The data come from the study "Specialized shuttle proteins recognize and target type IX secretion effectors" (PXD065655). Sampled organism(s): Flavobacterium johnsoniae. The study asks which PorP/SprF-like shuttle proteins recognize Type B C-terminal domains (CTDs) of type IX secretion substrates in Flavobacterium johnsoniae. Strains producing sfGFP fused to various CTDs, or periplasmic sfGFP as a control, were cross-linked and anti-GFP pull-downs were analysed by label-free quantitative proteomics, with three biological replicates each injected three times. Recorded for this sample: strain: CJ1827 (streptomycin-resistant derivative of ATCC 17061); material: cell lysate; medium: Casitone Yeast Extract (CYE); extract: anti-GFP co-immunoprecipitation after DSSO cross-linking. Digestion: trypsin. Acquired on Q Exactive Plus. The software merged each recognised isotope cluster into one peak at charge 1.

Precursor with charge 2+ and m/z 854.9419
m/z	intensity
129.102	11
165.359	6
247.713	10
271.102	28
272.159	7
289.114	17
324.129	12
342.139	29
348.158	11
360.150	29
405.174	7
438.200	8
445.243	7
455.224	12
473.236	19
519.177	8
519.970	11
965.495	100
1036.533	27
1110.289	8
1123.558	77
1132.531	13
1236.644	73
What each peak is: y10 (1123.558), y11 (1236.644), b4 (473.236), y1-H2O (129.102), b4-H2O (455.224), a4 (445.243)
Possible peptides: {"KESQLNDTLFPTTSK": "uncertain, 60%", "something unlisted": "uncertain, 40%"}
Observed mass: 1707.869 Da